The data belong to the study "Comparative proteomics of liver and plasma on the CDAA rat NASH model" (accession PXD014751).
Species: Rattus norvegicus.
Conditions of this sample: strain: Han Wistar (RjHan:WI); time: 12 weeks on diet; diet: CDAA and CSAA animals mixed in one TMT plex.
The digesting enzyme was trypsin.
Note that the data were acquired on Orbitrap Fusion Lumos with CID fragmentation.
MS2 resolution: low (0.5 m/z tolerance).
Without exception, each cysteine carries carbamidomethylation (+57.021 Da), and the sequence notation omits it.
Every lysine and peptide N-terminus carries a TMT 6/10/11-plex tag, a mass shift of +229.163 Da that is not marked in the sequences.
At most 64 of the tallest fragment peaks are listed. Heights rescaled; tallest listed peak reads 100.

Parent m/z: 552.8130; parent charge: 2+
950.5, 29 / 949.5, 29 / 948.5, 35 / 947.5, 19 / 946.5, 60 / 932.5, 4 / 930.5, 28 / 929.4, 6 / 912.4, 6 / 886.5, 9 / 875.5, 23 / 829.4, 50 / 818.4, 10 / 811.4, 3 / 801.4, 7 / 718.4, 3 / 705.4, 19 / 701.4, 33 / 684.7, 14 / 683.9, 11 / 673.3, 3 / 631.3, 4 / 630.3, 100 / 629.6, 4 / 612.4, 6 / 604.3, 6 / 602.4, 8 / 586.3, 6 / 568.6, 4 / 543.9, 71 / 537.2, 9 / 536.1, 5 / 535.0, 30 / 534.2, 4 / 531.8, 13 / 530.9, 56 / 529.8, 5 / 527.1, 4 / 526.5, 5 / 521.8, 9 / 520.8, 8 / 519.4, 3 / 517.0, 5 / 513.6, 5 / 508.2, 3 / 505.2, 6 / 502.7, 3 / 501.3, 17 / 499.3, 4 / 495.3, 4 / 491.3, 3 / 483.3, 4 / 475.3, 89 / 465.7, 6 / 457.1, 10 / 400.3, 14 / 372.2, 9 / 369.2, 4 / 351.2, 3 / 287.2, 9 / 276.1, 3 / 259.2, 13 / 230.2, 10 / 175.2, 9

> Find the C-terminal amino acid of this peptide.
It is arginine (R).

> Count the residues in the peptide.
8 amino acid residues.

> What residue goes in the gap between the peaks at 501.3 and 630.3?
The gap comes to 129.0. The residue that fits is glutamate (E), residue mass 129.0.

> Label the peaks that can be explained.
175.2 = y1 +R, 475.3 = y4 +VNS, 604.3 = y5 +E, 705.4 = y6 +T, 818.4 = y7 +L, 287.2 = b1 +G, 400.3 = b2 +L, 501.3 = b3 +T, 630.3 = b4 +E, 930.5 = b7 +VNS, 586.3 = y5-H2O, 801.4 = y7-NH3, 483.3 = b3-H2O, 612.4 = b4-H2O, 912.4 = b7-H2O, 259.2 = a1, 372.2 = a2, 602.4 = a4, 543.9 = precursor-H2O++, 631.3 = b4 isotope

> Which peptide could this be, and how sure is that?
GLTEVNSR (fairly high, 95%)

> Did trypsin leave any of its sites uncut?
No missed sites.

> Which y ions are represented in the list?
y1, y4, y5, y6 and y7.

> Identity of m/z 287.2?
m/z 287.2 is due to b1, that is, the first residue (G), charge 1+.

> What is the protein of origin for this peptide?
Sciellin (Scel, A0A8I6AX24), residues 528 to 535.